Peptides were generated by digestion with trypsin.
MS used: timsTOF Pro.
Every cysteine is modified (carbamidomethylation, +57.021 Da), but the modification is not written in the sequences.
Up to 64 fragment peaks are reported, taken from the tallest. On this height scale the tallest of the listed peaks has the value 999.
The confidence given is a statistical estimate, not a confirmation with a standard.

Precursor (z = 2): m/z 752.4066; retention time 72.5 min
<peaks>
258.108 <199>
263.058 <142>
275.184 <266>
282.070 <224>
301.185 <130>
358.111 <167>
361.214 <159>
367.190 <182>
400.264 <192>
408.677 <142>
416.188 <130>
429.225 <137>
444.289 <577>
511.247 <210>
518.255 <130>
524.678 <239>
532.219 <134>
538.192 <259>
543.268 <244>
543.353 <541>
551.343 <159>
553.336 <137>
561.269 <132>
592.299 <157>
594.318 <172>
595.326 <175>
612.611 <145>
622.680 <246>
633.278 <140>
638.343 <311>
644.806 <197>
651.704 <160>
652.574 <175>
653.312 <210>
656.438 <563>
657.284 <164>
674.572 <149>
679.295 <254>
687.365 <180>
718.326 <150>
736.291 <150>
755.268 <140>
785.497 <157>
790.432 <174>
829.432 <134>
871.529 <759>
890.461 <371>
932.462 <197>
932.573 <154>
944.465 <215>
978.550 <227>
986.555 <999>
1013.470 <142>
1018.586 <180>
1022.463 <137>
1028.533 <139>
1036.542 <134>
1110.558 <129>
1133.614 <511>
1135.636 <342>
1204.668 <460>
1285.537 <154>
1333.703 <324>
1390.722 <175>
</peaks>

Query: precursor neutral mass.
M = (m/z − 1.00728) × 2 = 1502.799 Da.

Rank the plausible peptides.
LGEAFDSQLVIGVR
Confidence: very strong
Not ruled out: -

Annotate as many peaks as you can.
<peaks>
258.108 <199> internal GEA
263.058 <142> none
275.184 <266> none
282.070 <224> none
301.185 <130> none
358.111 <167> none
361.214 <159> none
367.190 <182> none
400.264 <192> none
408.677 <142> none
416.188 <130> none
429.225 <137> none
444.289 <577> y4+
511.247 <210> none
518.255 <130> b5+
524.678 <239> none
532.219 <134> none
538.192 <259> none
543.268 <244> none
543.353 <541> y5+
551.343 <159> none
553.336 <137> none
561.269 <132> none
592.299 <157> none
594.318 <172> y11-NH3++
595.326 <175> none
612.611 <145> none
622.680 <246> none
633.278 <140> b6+
638.343 <311> none
644.806 <197> none
651.704 <160> none
652.574 <175> none
653.312 <210> none
656.438 <563> y6+
657.284 <164> none
674.572 <149> none
679.295 <254> none
687.365 <180> none
718.326 <150> none
736.291 <150> none
755.268 <140> none
785.497 <157> none
790.432 <174> none
829.432 <134> none
871.529 <759> y8+
890.461 <371> none
932.462 <197> none
932.573 <154> none
944.465 <215> none
978.550 <227> none
986.555 <999> y9+
1013.470 <142> none
1018.586 <180> none
1022.463 <137> none
1028.533 <139> none
1036.542 <134> none
1110.558 <129> none
1133.614 <511> y10+
1135.636 <342> none
1204.668 <460> y11+
1285.537 <154> none
1333.703 <324> y12+
1390.722 <175> y13+
</peaks>

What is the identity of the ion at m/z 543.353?
The m/z 543.353 peak is y5+, meaning the last 5 residues (VIGVR), charge 1+.

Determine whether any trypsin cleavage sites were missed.
No missed cleavages.